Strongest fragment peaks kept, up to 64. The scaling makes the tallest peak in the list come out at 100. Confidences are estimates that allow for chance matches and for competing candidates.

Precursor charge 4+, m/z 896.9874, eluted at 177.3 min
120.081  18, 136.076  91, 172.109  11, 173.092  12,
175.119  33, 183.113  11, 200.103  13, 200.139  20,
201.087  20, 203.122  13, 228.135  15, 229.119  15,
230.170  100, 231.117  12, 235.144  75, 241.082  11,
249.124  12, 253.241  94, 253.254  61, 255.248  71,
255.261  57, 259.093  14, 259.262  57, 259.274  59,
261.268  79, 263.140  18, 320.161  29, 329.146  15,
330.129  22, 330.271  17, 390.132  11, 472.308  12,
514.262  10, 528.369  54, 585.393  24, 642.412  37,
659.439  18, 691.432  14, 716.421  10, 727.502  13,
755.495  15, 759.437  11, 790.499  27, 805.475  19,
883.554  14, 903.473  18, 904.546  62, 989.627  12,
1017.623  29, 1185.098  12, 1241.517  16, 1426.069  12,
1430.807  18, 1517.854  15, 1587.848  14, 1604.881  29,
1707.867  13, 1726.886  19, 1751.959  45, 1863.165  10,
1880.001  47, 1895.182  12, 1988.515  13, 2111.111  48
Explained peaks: 230.170 (intact tag); 136.076 (Y immonium); 235.144 (a_2+); 904.546 (b_6+); 528.369 (internal GLK(+229.16)); 2111.111 (y_17+); 1751.959 (y_14+); 642.412 (internal GLK(+229.16)N); 175.119 (y_1+); 1017.623 (b_7+); 1604.881 (y_13+); 320.161 (b_3+); 790.499 (b_5+); 585.393 (internal LK(+229.16)N); 330.129 (internal AEE); 263.140 (b_2+); 1430.807 (y_11+); 120.081 (F immonium); 903.473 (y_8+); 1517.854 (y_12+); 329.146 (internal QAE); 691.432 (internal YGLK(+229.16)); 1587.848 (b_12-H2O+); 989.627 (a_7+); 1185.098 (y_19++); 390.132 (internal EEM); 759.437 (y_12++); 514.262 (y_4-NH3+)
Suggested sequence: VYGLK(+229.16)NIQAEEMVEFSSGLK(+229.16)GMALNLER (90%)
Modified residues: a TMT 6/10/11-plex tag on K5 and a TMT 6/10/11-plex tag on K20
Molecular formula: C153[13C]8H264N38[15N]2O47S2
Calculated monoisotopic mass: 3583.9148 Da
Intensity explained: 49%
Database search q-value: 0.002
Species: Mytilus galloprovincialis
Order not fixed by the main ion series: V1-Y2, L4-K5, Q8-A9, M12-E14, G18-K20, G21-E27

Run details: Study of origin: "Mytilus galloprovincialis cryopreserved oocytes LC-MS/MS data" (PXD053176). The sample under study is from Mytilus galloprovincialis. Conditions of this sample: material: oocytes; multiplexed conditions: seawater control, DMSO 1.5 M, ethylene glycol 1.5 M, each cryoprotectant with flash freezing or monitored slow freezing; fraction: 8. Digestion: trypsin. The data come from LTQ Orbitrap Elite.